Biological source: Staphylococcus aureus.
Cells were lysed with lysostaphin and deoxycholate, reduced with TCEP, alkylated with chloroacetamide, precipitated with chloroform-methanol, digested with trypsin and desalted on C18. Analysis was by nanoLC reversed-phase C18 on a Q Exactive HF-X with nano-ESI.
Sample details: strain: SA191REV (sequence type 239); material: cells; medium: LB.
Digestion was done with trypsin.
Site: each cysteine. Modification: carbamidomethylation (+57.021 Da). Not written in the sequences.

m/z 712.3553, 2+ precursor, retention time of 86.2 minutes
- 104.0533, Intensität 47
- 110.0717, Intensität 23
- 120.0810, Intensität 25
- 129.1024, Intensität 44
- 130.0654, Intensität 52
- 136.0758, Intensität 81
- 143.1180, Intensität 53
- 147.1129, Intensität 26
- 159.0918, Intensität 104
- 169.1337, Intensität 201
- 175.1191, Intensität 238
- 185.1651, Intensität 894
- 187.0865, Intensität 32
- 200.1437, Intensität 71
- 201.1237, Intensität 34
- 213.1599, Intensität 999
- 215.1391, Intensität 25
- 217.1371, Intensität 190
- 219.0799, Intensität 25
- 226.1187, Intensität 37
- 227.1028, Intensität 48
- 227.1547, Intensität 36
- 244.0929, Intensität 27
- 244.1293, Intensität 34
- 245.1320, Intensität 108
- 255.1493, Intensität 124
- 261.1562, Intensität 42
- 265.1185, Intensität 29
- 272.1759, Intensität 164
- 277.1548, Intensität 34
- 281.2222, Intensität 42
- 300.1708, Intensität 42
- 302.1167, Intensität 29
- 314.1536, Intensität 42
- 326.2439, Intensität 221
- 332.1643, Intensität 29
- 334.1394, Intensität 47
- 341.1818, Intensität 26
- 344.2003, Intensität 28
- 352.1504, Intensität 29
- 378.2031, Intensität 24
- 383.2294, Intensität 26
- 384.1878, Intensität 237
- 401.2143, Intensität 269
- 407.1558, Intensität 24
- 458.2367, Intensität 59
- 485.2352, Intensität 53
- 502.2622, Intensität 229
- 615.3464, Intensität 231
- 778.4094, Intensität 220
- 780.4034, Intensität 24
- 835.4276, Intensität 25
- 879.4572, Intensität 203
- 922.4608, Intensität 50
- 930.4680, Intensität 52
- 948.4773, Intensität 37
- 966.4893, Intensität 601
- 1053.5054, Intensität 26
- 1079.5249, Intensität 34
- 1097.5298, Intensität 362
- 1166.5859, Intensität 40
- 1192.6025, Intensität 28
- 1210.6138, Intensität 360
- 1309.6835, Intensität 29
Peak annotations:
879.4572  y7
272.1759  a2
159.0918  immonium W
136.0758  immonium Y
104.0533  immonium M
129.1024  y1-H2O
300.1708  b2
261.1562  y2
244.1293  y2-NH3
147.1129  y1
Putative IDs:
#1 WLMGGVNEYLNK 60%
#2 other 40%
Measured neutral mass: 1422.696 Da